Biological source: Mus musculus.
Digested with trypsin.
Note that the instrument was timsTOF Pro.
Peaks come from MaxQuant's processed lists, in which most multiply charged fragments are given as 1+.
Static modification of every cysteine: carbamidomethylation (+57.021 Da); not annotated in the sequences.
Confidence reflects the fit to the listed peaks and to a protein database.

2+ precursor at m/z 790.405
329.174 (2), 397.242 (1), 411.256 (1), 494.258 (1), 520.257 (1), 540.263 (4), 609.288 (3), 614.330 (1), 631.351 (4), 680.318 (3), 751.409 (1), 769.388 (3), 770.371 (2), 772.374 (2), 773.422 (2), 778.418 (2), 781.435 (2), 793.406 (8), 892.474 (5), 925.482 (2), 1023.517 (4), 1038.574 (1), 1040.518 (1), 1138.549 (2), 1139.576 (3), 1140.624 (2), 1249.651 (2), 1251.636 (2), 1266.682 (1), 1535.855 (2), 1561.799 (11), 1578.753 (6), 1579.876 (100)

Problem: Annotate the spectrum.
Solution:
* 609.288 = y5
* 680.318 = y6 +A
* 793.406 = y7 +L
* 892.474 = y8 +V
* 1023.517 = y9 +M
* 1138.549 = y10 +D
* 1251.636 = y11 +I
* 540.263 = b5-NH3
* 769.388 = b7-H2O
* 770.371 = b7-NH3

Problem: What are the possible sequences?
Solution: QSIIDMVLATEMTK, confident, 99%

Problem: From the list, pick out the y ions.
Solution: y5, y6, y7, y8, y9, y10 and y11.

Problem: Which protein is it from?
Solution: High affinity cAMP-specific and IBMX-insensitive 3',5'-cyclic phosphodiesterase 8A (Pde8a, O88502), residues 654 to 667.

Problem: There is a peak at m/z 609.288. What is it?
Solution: At m/z 609.288: y5, corresponding to the last 5 residues (TEMTK), charge 1+.

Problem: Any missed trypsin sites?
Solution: No, none.